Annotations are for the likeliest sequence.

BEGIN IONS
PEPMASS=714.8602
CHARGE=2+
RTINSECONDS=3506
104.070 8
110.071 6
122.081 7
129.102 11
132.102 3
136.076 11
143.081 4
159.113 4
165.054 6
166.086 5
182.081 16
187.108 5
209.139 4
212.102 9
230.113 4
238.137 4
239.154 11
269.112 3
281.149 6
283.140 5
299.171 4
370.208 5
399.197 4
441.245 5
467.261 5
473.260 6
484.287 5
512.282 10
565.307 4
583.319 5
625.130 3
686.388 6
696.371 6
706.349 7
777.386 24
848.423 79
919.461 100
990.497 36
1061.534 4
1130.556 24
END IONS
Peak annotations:
| m/z | ion |
|---|---|
| 182.081 | y1+ +Y |
| 281.149 | y2+ +V |
| 706.349 | b6+ |
| 777.386 | b7+ +A |
| 848.423 | b8+ +A |
| 919.461 | b9+ +A |
| 990.497 | b10+ +A |
| 1061.534 | b11+ +A |
| 1130.556 | b12-H2O+ |
| 143.081 | int AA |
| 159.113 | int SV-CO |
| 187.108 | int SV |
| 212.102 | int AAS-H2O |
| 230.113 | int AAS |
| 136.076 | Imm-Y |
Proposed peptide: RSYEAVAAAAASVY [very strong, 99%]
Modifications: none
Monoisotopic mass: 1427.7045 Da
Matched intensity: 70%
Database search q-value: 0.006
Protein match: RNA-binding protein 4 (RBM4, Q9BWF3)
Location: 229-242
Taxon: Homo sapiens

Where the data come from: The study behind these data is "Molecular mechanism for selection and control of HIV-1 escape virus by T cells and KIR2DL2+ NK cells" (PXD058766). Species in the dataset: Homo sapiens and Human immunodeficiency virus 1. Conditions of this sample: strain: CD4.221-C*12:02; material: B lymphoblastoid cells; treatment: HIV-1 NL4-3 infection; genotype: virus wild type; time: 3 days post infection; extract: HLA class I peptides (W6/32 immunoprecipitation); fraction: odd fraction pool. Data were acquired on peptides that had not been treated with a protease. The instrument in this experiment was Q Exactive HF.